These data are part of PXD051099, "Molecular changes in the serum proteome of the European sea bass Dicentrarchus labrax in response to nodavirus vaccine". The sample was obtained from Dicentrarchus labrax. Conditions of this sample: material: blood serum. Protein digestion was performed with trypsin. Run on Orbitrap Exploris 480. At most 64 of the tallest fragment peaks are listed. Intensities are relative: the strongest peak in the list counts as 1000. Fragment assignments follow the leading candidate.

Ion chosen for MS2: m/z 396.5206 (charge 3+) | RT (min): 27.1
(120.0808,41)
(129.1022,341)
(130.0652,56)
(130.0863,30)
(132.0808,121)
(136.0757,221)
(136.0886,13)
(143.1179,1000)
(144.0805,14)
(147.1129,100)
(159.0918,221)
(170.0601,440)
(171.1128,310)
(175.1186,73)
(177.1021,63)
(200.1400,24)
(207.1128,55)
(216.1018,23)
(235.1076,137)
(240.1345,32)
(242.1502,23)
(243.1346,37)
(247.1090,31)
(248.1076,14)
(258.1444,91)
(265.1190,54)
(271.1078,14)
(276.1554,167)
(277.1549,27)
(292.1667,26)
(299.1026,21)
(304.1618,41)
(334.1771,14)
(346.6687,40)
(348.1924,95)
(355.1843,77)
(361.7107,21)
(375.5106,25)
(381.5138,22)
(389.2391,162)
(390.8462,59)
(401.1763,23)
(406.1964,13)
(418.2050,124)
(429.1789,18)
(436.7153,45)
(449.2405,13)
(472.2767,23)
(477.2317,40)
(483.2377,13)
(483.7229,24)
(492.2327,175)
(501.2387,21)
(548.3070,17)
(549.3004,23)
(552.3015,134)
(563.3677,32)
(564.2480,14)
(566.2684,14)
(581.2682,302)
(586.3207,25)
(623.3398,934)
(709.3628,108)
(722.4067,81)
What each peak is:
581.27 → y4
159.09 → Imm-W
136.08 → Imm-Y
492.23 → y7-H2O++
418.21 → y3
709.36 → y5
355.18 → y5++
175.12 → y1
390.85 → prec-NH3+++
436.72 → y6++
304.16 → y2
346.67 → y5-NH3++
401.18 → y3-NH3
501.24 → y7++
Proposed peptides:
* WEYKYNER	99%
Mods: none; Elemental formula: C55H74N14O16; Mass error: -0.6 ppm; Explained intensity: 23%; Cleavages seen: 7 of 7; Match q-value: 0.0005; Source protein: Sushi domain-containing protein (A0A8C4NNZ1); Taxon: Dicentrarchus labrax
Looks chimeric with: AVAYLEK (2+), giving y1 147.11, b2 171.11, b3 242.15, y2 276.16, y3 389.24, y4 552.30, y5 623.34, y6 722.41